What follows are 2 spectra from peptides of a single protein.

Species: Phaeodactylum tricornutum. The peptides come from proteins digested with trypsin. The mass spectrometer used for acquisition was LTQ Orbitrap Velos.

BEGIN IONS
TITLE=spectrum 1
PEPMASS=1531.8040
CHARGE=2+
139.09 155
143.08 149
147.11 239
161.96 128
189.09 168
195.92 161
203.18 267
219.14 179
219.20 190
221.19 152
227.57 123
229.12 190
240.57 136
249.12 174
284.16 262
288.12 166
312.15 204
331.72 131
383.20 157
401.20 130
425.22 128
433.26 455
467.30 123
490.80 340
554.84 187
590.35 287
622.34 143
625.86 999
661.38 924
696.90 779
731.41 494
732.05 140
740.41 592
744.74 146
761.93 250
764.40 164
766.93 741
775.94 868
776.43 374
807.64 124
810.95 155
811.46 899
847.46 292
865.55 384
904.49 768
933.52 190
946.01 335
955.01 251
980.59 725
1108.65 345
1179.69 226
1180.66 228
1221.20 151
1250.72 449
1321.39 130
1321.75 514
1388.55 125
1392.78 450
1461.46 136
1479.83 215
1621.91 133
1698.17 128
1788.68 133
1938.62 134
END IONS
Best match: [iTRAQ8plex]-QK[iTRAQ8plex]DQAAAASAAADTISTLDAFTSSL
Estimated confidence: secure, 99%
Peak assignments:
m/z 219.14: y2
m/z 288.12: ADT internal
m/z 433.26: b1
m/z 865.55: b2
m/z 904.49: b13 2+
m/z 946.01: b14-H2O 2+
m/z 955.01: b14 2+
m/z 980.59: b3
m/z 1108.65: b4
m/z 1179.69: b5
m/z 1250.72: b6
m/z 1321.75: b7
m/z 1392.78: b8
m/z 1479.83: b9
m/z 1621.91: b11

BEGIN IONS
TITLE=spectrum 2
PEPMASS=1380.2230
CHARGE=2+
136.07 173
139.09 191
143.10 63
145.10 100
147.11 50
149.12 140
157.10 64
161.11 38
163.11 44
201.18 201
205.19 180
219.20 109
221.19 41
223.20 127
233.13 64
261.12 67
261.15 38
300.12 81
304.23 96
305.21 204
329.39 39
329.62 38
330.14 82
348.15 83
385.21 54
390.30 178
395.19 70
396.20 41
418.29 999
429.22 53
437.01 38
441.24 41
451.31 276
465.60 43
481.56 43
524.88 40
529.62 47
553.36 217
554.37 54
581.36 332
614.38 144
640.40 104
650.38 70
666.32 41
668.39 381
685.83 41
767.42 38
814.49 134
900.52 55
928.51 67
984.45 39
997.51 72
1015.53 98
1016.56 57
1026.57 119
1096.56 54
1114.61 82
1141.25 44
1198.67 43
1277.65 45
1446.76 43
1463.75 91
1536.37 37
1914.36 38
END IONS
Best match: [iTRAQ8plex]-LYSPYSVYGEVGNPDSLYK[iTRAQ8plex]
Estimated confidence: secure, 99%
Peak assignments:
m/z 136.07: immonium Y
m/z 157.10: VG internal
m/z 233.13: PY-CO internal
m/z 261.12: PY internal
m/z 300.12: PDS internal
m/z 305.21: intact tag
m/z 330.14: YSP-H2O internal
m/z 348.15: YSP internal
m/z 390.30: a1
m/z 418.29: b1
m/z 451.31: y1
m/z 553.36: a2
m/z 581.36: b2
m/z 614.38: y2
m/z 640.40: a3
m/z 650.38: b3-H2O
m/z 668.39: b3
m/z 814.49: y4
m/z 928.51: b5
m/z 997.51: b6-H2O
m/z 1015.53: b6
m/z 1026.57: y6
m/z 1114.61: b7
m/z 1277.65: b8
m/z 1463.75: b10

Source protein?
Uncharacterized protein (PTTT1_LOCUS10776, A0A8J9S4S7).

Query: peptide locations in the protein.
LYSPYSVYGEVGNPDSLYK (60-78), QKDQAAAASAAADTISTLDAFTSSL (158-182).

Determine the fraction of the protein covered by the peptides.
covered=44; length=182 residues; coverage=24%